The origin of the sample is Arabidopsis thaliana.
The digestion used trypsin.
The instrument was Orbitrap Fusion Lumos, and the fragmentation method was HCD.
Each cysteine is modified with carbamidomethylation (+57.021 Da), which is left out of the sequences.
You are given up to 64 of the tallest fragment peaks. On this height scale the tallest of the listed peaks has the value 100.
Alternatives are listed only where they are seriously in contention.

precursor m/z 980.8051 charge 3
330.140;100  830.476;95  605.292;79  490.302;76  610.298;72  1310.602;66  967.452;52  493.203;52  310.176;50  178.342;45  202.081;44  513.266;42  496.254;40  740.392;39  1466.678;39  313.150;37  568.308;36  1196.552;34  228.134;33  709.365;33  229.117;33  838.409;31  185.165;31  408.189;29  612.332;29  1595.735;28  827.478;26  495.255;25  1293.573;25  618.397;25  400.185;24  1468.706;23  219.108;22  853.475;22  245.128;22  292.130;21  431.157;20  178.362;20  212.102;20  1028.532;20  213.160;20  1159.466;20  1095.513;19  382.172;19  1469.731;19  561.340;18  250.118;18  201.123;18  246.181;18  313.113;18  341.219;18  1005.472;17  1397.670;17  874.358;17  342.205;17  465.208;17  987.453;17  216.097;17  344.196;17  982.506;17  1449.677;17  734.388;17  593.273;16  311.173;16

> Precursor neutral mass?
In daltons, 2939.393, from (m/z − 1.00728) × 3.

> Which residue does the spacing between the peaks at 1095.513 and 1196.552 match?
Difference 101.039, in line with threonine (T) (residue mass 101.048).

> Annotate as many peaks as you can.
310.176 y2 | 496.254 y3 | 610.298 y4 | 709.365 y5 | 838.409 y6 | 967.452 y7 | 1095.513 y8 | 1196.552 y9 | 1310.602 y10 | 1466.678 y12 | 1595.735 y13 | 202.081 b2 | 330.140 b3 | 493.203 b4 | 1005.472 b9 | 593.273 y4-NH3 | 1293.573 y10-NH3 | 313.113 b3-NH3 | 987.453 b9-H2O | 465.208 a4 | 313.150 int(PNT) | 341.219 int(LVQ) | 400.185 int(PNTS) | 513.266 int(PNTSL) | 612.332 int(PNTSLV)

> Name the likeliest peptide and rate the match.
1) SNQYPNTSLVQIEGVNTQEEVNWYK (prob. 0.99)

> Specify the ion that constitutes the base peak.
m/z 330.140 is assigned as b3, that is, the first 3 residues (SNQ), charge 1+.

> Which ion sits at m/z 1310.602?
At m/z 1310.602: y10, corresponding to the last 10 residues (NTQEEVNWYK), charge 1+.

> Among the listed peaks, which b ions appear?
b2, b3, b4 and b9.